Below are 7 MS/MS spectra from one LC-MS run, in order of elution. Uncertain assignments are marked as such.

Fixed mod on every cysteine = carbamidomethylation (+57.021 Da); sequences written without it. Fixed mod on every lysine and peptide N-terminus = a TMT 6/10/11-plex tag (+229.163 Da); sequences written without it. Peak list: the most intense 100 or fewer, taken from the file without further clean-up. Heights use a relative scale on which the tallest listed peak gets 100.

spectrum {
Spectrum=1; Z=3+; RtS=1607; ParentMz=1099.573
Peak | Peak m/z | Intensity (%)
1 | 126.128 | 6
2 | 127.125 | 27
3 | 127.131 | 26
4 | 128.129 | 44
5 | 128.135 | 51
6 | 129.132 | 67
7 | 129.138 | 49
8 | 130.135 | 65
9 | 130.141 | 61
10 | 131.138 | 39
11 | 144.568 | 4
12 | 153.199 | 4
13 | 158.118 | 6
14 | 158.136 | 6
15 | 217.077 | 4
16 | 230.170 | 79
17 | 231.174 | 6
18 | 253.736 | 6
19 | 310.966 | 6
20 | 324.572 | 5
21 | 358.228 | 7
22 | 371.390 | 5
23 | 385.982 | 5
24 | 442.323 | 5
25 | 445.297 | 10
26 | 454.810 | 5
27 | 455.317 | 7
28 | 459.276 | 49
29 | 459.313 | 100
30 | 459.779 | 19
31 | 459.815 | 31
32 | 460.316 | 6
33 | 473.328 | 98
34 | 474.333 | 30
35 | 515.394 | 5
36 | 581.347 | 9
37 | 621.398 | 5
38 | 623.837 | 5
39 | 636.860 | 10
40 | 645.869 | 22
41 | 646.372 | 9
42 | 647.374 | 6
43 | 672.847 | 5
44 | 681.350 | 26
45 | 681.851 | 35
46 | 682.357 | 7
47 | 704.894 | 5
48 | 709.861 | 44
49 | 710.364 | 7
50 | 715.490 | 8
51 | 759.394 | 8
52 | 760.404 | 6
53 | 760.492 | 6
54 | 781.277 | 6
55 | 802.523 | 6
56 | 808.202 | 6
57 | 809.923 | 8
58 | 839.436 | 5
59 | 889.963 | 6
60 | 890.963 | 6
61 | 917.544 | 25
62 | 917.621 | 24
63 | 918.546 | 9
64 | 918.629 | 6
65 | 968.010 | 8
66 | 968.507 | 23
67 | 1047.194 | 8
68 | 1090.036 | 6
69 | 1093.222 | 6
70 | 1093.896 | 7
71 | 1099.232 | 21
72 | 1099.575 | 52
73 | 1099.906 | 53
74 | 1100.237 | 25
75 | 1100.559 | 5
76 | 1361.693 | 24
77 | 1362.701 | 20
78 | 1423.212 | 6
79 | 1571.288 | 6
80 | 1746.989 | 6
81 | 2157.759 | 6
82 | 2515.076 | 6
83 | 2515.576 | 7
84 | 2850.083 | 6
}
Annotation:
reporter 126.128
reporter 127.125
reporter 127.131
reporter 128.129
reporter 128.135
reporter 129.132
reporter 129.138
reporter 130.135
reporter 130.141
reporter 131.138
cleaved tag 230.170
cleaved tag M+1 231.174
b1 358.228
internal KS 445.297
y2-H2O 455.317
b4++ 459.276
y4++ 459.313
b4++ M+1 459.779
y4++ M+1 459.815
y4++ M+2 460.316
y2 473.328
y2 M+1 474.333
y6++ 581.347
b7++ 623.837
y7-H2O++ 636.860
y7++ 645.869
y7++ M+1 646.372
b8++ 681.350
b8++ M+1 681.851
b8++ M+2 682.357
b9++ 709.861
b9++ M+1 710.364
b2 715.490
b10++ 759.394
b3 802.523
b11++ 809.923
y11++ 839.436
y12++ 889.963
b4 917.544
y4 917.621
b4 M+1 918.546
y4 M+1 918.629
y14++ 968.010
y14++ M+1 968.507
y16++ 1090.036
parent-H2O+++ 1093.222
parent+++ 1099.232
parent+++ M+1 1099.575
parent+++ M+2 1099.906
parent+++ M+3 1100.237
b8 1361.693
b8 M+1 1362.701
Sequence: QKSDAEEDGVTGSQDEEDSKPK isolated at M+1
Chance of being right: 0.99
Alternative assignments: none found
PTMs: only the fixed ones; Theoretical neutral mass: 3294.6875 Da; Share of listed intensity explained: 89%; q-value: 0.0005; Neutral mass: 3295.697 Da (M+1 peak)

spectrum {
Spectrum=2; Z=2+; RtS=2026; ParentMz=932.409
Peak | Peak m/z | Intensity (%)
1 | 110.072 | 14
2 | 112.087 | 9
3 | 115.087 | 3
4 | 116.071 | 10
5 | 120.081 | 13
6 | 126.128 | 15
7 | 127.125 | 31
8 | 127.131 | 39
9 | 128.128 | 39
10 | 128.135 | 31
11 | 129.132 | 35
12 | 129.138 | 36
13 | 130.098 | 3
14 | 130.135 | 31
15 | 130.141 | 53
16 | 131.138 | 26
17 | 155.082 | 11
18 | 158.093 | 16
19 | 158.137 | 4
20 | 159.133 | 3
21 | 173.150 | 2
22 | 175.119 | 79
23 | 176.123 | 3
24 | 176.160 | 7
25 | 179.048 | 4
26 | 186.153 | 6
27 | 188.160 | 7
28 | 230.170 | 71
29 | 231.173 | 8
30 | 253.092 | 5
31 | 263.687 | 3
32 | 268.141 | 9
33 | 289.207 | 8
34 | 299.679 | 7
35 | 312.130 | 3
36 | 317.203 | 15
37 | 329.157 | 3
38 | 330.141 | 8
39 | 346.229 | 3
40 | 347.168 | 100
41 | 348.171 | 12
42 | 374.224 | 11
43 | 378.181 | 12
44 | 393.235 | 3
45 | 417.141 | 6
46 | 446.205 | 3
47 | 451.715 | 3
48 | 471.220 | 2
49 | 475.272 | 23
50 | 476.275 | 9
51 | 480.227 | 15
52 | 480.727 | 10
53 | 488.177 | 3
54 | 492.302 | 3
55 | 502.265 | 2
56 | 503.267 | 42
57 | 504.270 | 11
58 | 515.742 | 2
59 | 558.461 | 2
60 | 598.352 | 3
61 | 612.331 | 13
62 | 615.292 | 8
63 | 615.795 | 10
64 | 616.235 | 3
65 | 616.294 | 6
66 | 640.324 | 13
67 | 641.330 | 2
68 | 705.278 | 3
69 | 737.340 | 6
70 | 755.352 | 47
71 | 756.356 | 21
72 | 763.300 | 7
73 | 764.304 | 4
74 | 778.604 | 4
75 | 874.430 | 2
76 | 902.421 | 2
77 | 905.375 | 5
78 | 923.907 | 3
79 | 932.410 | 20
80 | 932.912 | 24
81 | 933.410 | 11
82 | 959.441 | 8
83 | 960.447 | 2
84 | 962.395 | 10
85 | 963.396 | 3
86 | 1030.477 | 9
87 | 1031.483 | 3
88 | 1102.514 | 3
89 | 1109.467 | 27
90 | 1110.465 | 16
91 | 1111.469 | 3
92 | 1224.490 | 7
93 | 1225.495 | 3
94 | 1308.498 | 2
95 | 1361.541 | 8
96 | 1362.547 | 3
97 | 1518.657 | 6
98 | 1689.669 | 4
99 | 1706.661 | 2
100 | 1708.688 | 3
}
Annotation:
imm H 110.072
imm R-NH3 112.087
imm F 120.081
reporter 126.128
reporter 127.125
reporter 127.131
reporter 128.128
reporter 128.135
reporter 129.132
reporter 129.138
reporter 130.135
reporter 130.141
reporter 131.138
y1-NH3 158.093
y1 175.119
y1 M+1 176.123
cleaved tag 230.170
cleaved tag M+1 231.173
internal HD 253.092
a1 289.207
b1 317.203
y3-H2O 329.157
y3-NH3 330.141
a2 346.229
y3 347.168
y3 M+1 348.171
b2 374.224
internal FD[Dehydrated]GD 417.141
a3 475.272
a3 M+1 476.275
b3 503.267
b3 M+1 504.270
b8++ 515.742
a4 612.331
b10-H2O++ 615.795
y6 616.235
b10-H2O++ M+1 616.294
b4 640.324
b4 M+1 641.330
b5-H2O 737.340
b5 755.352
b5 M+1 756.356
y7 763.300
y7 M+1 764.304
a6 874.430
b6 902.421
y9 905.375
parent++ 932.410
parent++ M+1 932.912
parent++ M+2 933.410
b7 959.441
b7 M+1 960.447
y10 962.395
y10 M+1 963.396
b8 1030.477
b8 M+1 1031.483
y11 1109.467
y11 M+1 1110.465
y11 M+2 1111.469
y12 1224.490
y12 M+1 1225.495
y13 1361.541
y13 M+1 1362.547
Sequence: SGEHDFGAAFD[Dehydrated]GDGDR
Chance of being right: 0.65
Alternative assignments: SGEHDFGAAFDGD[Dehydrated]GDR - 0.20; anything else - 0.15
Neutral mass: 1862.803 Da

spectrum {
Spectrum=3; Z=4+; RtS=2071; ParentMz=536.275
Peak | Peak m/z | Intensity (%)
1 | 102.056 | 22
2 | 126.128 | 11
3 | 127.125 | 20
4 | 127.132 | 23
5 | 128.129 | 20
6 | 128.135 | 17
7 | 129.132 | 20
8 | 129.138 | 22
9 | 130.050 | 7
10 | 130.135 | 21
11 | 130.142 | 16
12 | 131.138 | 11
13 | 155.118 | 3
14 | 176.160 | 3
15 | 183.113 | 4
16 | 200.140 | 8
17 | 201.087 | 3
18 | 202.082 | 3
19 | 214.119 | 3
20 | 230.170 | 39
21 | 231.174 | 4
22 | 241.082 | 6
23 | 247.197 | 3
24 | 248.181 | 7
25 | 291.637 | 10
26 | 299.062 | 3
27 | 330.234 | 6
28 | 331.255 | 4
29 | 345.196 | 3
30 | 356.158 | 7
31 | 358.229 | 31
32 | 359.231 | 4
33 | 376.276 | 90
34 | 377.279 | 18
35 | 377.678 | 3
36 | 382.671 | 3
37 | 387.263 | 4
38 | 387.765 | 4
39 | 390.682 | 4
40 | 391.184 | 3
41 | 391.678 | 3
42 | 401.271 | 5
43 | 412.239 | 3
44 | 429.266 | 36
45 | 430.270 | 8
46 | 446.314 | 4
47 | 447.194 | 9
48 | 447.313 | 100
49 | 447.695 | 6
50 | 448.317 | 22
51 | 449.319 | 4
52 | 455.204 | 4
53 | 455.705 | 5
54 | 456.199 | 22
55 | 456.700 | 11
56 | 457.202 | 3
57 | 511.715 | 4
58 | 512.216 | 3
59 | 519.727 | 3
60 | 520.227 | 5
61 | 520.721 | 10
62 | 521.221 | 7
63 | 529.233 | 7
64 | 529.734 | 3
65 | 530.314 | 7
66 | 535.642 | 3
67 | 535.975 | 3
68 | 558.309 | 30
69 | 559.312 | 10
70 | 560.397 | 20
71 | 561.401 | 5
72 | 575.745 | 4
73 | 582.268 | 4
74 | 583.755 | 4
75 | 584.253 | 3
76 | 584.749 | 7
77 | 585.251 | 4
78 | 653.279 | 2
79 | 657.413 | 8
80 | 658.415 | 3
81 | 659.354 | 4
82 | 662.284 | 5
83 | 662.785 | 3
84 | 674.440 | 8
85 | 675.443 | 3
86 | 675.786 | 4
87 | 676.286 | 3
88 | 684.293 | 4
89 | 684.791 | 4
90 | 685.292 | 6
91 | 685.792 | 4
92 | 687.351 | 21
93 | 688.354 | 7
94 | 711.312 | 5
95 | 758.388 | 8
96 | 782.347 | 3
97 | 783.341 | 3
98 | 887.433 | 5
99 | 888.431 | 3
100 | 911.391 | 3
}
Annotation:
imm E 102.056
reporter 126.128
reporter 127.125
reporter 127.132
reporter 128.129
reporter 128.135
reporter 129.132
reporter 129.138
reporter 130.135
reporter 130.142
reporter 131.138
internal AE 201.087
internal SN 202.082
internal NV 214.119
cleaved tag 230.170
cleaved tag M+1 231.174
a1 330.234
b1 358.229
b1 M+1 359.231
y1 376.276
y1 M+1 377.279
a2 401.271
b2-NH3 412.239
b2 429.266
b2 M+1 430.270
y2 447.313
y2 M+1 448.317
y2 M+2 449.319
a3 530.314
b3 558.309
b3 M+1 559.312
y3 560.397
y3 M+1 561.401
y4-NH3 657.413
y4-NH3 M+1 658.415
y4 674.440
y4 M+1 675.443
b4 711.312
b5 782.347
b6 911.391
Sequence: QAEEAEEQSNVNLAK with an aluminium ion in place of three protons (+23.958 Da); the site is not settled
Chance of being right: 0.90
Alternative assignments: none found
Neutral mass: 2141.071 Da

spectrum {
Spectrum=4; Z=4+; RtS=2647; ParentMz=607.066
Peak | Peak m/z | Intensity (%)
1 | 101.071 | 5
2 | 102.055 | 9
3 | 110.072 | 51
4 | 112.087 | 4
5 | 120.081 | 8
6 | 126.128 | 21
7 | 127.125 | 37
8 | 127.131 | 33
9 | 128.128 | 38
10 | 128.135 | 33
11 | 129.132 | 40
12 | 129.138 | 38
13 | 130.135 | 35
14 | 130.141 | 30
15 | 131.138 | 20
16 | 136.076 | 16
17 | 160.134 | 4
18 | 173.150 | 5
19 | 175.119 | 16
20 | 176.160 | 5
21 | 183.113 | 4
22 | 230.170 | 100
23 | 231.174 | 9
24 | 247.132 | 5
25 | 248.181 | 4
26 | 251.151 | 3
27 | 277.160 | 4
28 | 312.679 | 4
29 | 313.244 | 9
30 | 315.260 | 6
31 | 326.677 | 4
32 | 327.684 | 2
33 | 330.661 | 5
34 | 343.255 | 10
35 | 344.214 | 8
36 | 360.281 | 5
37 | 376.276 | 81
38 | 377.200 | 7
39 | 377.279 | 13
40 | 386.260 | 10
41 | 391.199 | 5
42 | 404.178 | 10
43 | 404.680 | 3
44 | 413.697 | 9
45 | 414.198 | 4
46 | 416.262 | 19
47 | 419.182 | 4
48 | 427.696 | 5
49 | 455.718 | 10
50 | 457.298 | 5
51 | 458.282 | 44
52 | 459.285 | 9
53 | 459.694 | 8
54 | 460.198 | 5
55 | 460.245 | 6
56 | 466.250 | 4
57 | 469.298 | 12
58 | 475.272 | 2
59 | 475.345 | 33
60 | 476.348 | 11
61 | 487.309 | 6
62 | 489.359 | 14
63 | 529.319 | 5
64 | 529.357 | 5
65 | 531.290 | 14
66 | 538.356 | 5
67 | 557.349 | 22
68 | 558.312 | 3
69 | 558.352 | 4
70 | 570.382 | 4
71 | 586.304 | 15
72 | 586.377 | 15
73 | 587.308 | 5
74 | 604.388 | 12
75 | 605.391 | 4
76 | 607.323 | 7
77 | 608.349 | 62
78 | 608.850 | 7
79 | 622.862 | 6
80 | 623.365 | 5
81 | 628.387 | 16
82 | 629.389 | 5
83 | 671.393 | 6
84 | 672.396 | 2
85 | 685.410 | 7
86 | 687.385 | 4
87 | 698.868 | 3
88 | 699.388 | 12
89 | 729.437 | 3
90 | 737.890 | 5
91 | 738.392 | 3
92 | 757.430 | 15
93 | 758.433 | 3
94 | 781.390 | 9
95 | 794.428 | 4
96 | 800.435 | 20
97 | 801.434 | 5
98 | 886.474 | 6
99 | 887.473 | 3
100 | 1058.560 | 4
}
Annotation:
imm E 102.055
reporter 126.128
reporter 127.125
reporter 127.131
reporter 128.128
reporter 128.135
reporter 129.132
reporter 129.138
reporter 130.135
reporter 130.141
reporter 131.138
imm Y 136.076
cleaved tag 230.170
cleaved tag M+1 231.174
a1 315.260
b1 343.255
y1 376.276
y1 M+1 377.279
b2 458.282
b2 M+1 459.285
y2 475.345
y2 M+1 476.348
a3 529.357
b3 557.349
b3 M+1 558.352
y3-H2O 586.377
y3 604.388
y3 M+1 605.391
b4 628.387
b4 M+1 629.389
b8++ 698.868
b5 781.390
Sequence: IDVAEEEKYDM[Oxidation]EVK + an aluminium ion in place of three protons (+23.958 Da) (site open)
Chance of being right: 0.90
Alternative assignments: none found
Neutral mass: 2424.235 Da

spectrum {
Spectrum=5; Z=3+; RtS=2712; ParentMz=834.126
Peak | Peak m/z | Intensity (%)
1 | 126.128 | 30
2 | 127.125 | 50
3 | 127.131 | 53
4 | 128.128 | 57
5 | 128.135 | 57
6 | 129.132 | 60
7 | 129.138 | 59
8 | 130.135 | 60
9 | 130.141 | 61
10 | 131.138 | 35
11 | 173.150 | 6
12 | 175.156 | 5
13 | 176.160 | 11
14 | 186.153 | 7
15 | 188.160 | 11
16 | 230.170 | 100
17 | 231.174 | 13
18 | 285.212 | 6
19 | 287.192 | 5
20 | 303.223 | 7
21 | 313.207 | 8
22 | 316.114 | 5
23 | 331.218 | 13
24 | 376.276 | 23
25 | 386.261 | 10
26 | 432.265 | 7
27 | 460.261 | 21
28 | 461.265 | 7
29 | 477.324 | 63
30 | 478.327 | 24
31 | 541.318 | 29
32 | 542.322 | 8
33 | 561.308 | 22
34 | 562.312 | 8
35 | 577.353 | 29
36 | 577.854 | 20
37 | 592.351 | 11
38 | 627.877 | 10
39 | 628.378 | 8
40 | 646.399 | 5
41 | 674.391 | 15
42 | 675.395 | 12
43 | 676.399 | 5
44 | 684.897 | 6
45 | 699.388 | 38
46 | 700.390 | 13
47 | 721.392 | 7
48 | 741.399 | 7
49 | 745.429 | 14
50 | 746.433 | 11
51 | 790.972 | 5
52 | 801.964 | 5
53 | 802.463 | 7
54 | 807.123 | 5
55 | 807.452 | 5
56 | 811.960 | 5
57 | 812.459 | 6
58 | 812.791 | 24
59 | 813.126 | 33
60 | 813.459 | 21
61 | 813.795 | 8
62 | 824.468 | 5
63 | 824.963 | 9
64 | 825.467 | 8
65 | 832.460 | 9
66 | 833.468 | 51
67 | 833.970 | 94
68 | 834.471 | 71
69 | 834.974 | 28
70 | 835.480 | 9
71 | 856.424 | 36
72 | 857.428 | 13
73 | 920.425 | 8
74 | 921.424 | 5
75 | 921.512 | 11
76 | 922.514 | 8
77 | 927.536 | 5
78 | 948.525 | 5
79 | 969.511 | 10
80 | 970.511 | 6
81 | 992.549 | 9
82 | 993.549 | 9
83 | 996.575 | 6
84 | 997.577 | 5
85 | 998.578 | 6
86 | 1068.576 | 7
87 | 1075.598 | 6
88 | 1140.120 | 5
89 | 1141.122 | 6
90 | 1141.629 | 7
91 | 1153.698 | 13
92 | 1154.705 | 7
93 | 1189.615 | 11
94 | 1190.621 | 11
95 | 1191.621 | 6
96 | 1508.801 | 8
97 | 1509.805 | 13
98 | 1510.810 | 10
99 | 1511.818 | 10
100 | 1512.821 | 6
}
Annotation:
reporter 126.128
reporter 127.125
reporter 127.131
reporter 128.128
reporter 128.135
reporter 129.132
reporter 129.138
reporter 130.135
reporter 130.141
reporter 131.138
cleaved tag 230.170
cleaved tag M+1 231.174
y1 376.276
b3-CH4SO 541.318
b3-CH4SO M+1 542.322
y6++ 577.353
y6++ M+1 577.854
y7++ 627.877
y7++ M+1 628.378
y8++ 684.897
y4 699.388
y4 M+1 700.390
b5-CH4SO 741.399
y10++ 790.972
parent-CH4SO+++ 812.791
parent-CH4SO+++ M+1 813.126
parent-CH4SO+++ M+2 813.459
parent-CH4SO+++ M+3 813.795
b6-CH4SO 856.424
b6-CH4SO M+1 857.428
b6 920.425
b6 M+1 921.424
y13++ 948.525
b7-CH4SO 969.511
b7-CH4SO M+1 970.511
b8-CH4SO 1068.576
y6 1153.698
y6 M+1 1154.705
Sequence: M[Oxidation]LDAEDIVNTPKPD[Dehydrated]EK
Chance of being right: 0.75
Alternative assignments: M[Oxidation]LDAEDIVNTPKPDE[Dehydrated]K - 0.15
Neutral mass: 2499.356 Da

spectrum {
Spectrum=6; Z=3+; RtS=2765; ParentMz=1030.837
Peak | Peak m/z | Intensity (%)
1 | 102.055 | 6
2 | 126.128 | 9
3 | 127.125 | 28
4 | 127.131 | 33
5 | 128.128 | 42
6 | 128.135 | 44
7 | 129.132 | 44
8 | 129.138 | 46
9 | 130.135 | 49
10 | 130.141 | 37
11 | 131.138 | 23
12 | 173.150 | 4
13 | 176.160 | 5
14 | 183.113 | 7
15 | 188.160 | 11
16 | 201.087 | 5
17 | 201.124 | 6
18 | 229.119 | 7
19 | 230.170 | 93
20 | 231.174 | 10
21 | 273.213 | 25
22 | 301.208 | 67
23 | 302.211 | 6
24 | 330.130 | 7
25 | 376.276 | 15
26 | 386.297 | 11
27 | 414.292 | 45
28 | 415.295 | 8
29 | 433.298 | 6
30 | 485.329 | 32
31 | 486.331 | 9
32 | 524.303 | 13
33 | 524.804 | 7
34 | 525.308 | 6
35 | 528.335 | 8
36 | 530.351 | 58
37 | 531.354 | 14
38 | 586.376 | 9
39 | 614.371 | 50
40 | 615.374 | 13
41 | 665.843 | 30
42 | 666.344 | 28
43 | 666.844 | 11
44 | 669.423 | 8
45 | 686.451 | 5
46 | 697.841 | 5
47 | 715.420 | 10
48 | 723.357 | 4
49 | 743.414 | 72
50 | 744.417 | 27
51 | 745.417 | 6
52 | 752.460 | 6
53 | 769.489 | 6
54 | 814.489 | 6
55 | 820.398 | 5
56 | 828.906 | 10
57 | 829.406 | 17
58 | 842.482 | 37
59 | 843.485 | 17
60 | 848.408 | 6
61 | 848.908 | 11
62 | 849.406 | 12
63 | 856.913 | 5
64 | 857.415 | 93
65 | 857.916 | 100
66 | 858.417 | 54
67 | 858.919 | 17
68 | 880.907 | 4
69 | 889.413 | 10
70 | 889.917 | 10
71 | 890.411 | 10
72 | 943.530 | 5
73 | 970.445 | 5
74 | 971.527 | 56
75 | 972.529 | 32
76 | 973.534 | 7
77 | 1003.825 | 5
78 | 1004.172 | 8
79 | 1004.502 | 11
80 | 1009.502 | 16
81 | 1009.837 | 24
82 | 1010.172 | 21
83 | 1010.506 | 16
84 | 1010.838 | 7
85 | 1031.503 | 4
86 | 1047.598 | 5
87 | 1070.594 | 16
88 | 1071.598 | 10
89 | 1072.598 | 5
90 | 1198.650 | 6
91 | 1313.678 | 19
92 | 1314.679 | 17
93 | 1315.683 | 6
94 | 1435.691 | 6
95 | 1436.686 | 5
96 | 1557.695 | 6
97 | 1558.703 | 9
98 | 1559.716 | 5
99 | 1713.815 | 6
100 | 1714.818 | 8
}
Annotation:
imm E 102.055
reporter 126.128
reporter 127.125
reporter 127.131
reporter 128.128
reporter 128.135
reporter 129.132
reporter 129.138
reporter 130.135
reporter 130.141
reporter 131.138
internal AE 201.087
internal EV-CO 201.124
internal EV 229.119
cleaved tag 230.170
cleaved tag M+1 231.174
a1 273.213
b1 301.208
b1 M+1 302.211
internal AEE 330.130
y1 376.276
a2 386.297
b2 414.292
b2 M+1 415.295
y2 433.298
b3 485.329
b3 M+1 486.331
y3 530.351
y3 M+1 531.354
a4 586.376
b4 614.371
b4 M+1 615.374
y10-CH4SO++ 665.843
y10-CH4SO++ M+1 666.344
y10-CH4SO++ M+2 666.844
y4-NH3 669.423
y4 686.451
y10++ 697.841
a5 715.420
b5 743.414
b5 M+1 744.417
b5 M+2 745.417
a6 814.489
b6 842.482
b6 M+1 843.485
y14-CH4SO++ 857.415
y14-CH4SO++ M+1 857.916
y14-CH4SO++ M+2 858.417
y14-CH4SO++ M+3 858.919
y14-NH3++ 880.907
y14++ 889.413
y14++ M+1 889.917
y14++ M+2 890.411
a7 943.530
b7 971.527
b7 M+1 972.529
b7 M+2 973.534
parent-CH4SO+++ 1009.502
parent-CH4SO+++ M+1 1009.837
parent-CH4SO+++ M+2 1010.172
parent-CH4SO+++ M+3 1010.506
y7-CH4SO 1047.598
b8 1070.594
b8 M+1 1071.598
b8 M+2 1072.598
b9 1198.650
b10 1313.678
b10 M+1 1314.679
b10 M+2 1315.683
y14-CH4SO 1713.815
y14-CH4SO M+1 1714.818
Sequence: ALAEEVEVQDGPNDD[Dehydrated]GEM[Oxidation]FMRPGK
Chance of being right: 0.55
Alternative assignments: ALAEEVEVQDGPNDD[Dehydrated]GEMFM[Oxidation]RPGK - 0.20; ALAEEVEVQDGPNDDGE[Dehydrated]M[Oxidation]FMRPGK - 0.10; anything else - 0.15
Neutral mass: 3089.489 Da

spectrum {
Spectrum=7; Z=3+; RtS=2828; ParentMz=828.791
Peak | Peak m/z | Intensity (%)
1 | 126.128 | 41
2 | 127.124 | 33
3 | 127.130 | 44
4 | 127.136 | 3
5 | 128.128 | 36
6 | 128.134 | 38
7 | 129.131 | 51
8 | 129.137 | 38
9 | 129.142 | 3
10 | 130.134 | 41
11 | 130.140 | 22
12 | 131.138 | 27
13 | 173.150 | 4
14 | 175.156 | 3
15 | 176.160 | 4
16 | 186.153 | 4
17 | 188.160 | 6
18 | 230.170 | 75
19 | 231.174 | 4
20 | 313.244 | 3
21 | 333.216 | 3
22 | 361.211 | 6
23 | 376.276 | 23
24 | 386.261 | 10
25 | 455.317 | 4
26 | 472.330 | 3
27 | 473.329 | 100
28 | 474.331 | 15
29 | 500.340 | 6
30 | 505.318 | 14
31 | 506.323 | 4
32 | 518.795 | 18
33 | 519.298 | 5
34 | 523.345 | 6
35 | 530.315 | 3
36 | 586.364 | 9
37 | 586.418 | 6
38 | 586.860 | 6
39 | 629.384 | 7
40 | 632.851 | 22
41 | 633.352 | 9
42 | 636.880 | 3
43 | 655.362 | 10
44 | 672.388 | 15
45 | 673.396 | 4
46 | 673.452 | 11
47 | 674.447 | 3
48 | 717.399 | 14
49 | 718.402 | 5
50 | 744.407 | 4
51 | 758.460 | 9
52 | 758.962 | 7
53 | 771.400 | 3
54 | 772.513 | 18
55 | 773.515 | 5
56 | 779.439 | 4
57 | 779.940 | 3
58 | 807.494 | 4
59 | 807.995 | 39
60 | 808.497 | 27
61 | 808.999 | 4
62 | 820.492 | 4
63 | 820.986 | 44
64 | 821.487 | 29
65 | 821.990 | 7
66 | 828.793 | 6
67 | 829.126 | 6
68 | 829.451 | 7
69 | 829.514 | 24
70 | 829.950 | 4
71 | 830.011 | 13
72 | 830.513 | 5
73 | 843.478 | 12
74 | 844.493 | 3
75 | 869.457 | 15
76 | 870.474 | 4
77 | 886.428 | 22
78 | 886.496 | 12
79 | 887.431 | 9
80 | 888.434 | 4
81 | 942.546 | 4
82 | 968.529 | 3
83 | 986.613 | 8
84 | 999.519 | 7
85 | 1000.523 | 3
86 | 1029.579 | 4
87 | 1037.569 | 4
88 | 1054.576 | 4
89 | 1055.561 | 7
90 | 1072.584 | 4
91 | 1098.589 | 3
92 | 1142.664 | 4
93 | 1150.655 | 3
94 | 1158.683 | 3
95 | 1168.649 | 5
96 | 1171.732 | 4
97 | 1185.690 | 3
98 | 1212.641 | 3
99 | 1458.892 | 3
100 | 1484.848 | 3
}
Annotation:
reporter 126.128
reporter 127.124
reporter 127.130
reporter 127.136
reporter 128.128
reporter 128.134
reporter 129.131
reporter 129.137
reporter 129.142
reporter 130.134
reporter 130.140
reporter 131.138
cleaved tag 230.170
cleaved tag M+1 231.174
a1 333.216
b1 361.211
y1 376.276
y2 505.318
y2 M+1 506.323
y6++ 586.364
y7++ 636.880
y4 717.399
y4 M+1 718.402
b5 771.400
b6 886.428
b6 M+1 887.431
b6 M+2 888.434
b7 999.519
b7 M+1 1000.523
b8 1098.589
y6 1171.732
b9 1212.641
Sequence: MLD[Dehydrated]AEDIVNTPKPDEK
Chance of being right: 0.65
Alternative assignments: MLDAE[Dehydrated]DIVNTPKPDEK - 0.10; MLDAED[Dehydrated]IVNTPKPDEK - 0.10
Neutral mass: 2483.351 Da

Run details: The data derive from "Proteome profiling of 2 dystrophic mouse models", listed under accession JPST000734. This sample is of Mus musculus origin. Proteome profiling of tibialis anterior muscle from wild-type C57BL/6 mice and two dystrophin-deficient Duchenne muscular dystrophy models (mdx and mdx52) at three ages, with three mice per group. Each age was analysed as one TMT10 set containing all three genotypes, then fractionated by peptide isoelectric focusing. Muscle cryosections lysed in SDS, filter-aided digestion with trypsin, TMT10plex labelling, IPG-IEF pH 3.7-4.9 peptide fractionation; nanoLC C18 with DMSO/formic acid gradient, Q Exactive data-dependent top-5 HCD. Experimental condition: strain: C57BL/6 background; material: tibialis anterior muscle; health: mixed: healthy and Duchenne muscular dystrophy models; time: 16 weeks of age; multiplexed genotypes: wild type, mdx, mdx52 (3 mice each); fraction: IEF fraction 26. Enzyme used for proteolysis: trypsin. Instrument and fragmentation method: Q Exactive, HCD.